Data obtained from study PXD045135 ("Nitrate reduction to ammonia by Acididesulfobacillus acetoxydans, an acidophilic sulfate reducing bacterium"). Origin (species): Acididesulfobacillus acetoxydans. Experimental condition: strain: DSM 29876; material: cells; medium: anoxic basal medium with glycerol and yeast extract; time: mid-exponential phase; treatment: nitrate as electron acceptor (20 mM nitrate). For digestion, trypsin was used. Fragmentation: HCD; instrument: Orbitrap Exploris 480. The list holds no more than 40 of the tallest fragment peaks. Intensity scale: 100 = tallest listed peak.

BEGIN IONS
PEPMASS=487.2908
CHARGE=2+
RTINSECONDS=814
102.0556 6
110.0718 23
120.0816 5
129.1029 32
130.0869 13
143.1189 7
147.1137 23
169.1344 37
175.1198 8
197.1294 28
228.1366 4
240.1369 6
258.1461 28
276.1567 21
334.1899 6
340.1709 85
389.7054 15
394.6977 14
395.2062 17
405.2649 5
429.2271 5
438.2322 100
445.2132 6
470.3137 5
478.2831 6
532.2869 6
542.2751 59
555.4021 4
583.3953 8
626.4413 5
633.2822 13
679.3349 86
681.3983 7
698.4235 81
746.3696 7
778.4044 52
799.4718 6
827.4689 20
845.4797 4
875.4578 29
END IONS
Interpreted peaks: {"147.1137": "y1+", "276.1567": "y2+", "470.3137": "b4+", "583.3953": "b5+", "698.4235": "b6+", "827.4689": "b7+", "129.1029": "y1-H2O+", "130.0869": "y1-NH3+", "258.1461": "y2-H2O+", "681.3983": "b6-NH3+", "555.4021": "a5+", "799.4718": "a7+", "478.2831": "prec-H2O++", "102.0556": "immonium E"}
Ranked matches:
- RLLSLDEK (near certain)
Mods: none; Chemical formula: C42H76N12O14; Theoretical neutral mass: 972.5604 Da; Cleavages seen: 4 of 7; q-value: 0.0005; Stretches of unproven order: R1-S4